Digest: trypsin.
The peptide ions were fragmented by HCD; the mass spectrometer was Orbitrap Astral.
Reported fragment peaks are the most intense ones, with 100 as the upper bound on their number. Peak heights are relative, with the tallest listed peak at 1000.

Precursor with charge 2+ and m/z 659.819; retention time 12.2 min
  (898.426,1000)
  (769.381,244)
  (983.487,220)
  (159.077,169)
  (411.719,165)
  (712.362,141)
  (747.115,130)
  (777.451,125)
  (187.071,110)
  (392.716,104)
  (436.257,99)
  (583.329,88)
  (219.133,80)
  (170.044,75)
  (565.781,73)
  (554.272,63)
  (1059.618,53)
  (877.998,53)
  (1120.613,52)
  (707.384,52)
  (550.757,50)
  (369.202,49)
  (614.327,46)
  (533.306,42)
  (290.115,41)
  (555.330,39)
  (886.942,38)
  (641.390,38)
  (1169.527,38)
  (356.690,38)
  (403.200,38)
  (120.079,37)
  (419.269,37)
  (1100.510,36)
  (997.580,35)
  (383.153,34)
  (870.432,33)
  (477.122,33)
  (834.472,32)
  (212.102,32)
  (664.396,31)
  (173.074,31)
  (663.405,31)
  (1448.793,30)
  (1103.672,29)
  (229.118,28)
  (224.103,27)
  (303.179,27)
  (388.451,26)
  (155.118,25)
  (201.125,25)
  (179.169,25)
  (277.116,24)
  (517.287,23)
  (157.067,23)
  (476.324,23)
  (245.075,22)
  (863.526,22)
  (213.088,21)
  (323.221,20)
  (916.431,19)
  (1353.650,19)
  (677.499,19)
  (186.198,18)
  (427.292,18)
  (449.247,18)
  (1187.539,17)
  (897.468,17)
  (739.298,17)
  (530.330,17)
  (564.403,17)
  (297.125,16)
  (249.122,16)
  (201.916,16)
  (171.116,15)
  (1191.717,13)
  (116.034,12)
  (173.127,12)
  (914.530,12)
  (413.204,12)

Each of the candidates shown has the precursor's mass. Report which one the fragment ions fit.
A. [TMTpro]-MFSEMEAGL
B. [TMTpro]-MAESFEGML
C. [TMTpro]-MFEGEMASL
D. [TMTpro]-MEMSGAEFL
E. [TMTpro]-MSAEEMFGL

Best fit: C
Tally of matched b and y ions: 3 for A, 3 for B, 8 for C, 2 for D and 2 for E.

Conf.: confident
Matched peaks: {"immonium F": 120.079, "AS internal": 159.077, "EG internal": 187.071, "y2-H2O": 201.125, "y2": 219.133, "FE-CO internal": 249.122, "FE internal": 277.116, "MAS internal": 290.115, "y4-H2O": 403.200, "b1": 436.257, "a2": 555.330, "b2": 583.329, "b3": 712.362, "b4": 769.381, "a5": 870.432, "b5": 898.426, "b7": 1100.510, "b8-H2O": 1169.527, "b8": 1187.539}